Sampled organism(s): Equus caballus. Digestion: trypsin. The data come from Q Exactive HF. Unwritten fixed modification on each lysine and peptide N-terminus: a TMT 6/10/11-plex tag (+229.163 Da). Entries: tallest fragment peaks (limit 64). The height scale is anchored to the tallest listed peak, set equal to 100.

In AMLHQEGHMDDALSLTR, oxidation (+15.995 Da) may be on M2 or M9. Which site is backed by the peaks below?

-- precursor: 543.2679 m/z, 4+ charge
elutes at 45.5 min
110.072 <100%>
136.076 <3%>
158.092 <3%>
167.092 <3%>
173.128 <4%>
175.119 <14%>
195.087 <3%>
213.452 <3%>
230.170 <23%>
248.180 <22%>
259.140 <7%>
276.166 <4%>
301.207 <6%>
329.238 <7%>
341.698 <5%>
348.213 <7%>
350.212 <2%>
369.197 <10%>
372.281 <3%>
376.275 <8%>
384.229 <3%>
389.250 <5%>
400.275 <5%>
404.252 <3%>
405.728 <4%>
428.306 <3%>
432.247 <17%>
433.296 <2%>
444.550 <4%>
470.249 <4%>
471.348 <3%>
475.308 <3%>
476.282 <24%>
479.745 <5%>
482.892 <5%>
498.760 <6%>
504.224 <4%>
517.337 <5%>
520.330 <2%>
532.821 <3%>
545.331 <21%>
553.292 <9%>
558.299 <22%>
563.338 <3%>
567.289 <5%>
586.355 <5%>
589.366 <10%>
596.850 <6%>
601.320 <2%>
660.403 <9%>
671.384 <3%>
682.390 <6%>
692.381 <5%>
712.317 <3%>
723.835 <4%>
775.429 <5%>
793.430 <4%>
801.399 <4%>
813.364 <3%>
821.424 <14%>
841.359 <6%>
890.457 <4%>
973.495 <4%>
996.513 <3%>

The answer is M9, corresponding to AMLHQEGHM[Oxidation]DDALSLTR. Fits M9, not M2: b2 at 432.247, b3 at 545.331 and b4 at 682.390.

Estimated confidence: 99%
Peak labels: 110.07 (immonium H); 476.28 (y4); 230.17 (tag ion); 545.33 (b3); 432.25 (b2); 175.12 (y1); 589.37 (y5); 660.40 (y6); 259.14 (y2-NH3); 301.21 (b1); 682.39 (b4); 498.76 (b7^2); 341.70 (b4^2); 567.29 (b8^2); 775.43 (y7); 389.25 (y3); 517.34 (a3); 470.25 (b6^2); 504.22 (b11^3); 276.17 (y2); 890.46 (y8); 405.73 (b5^2); 973.50 (y9-CH4SO); 167.09 (int. GH-CO); 158.09 (y1-NH3); 404.25 (a2); 813.36 (y14^2); 195.09 (int. GH); 996.51 (b7)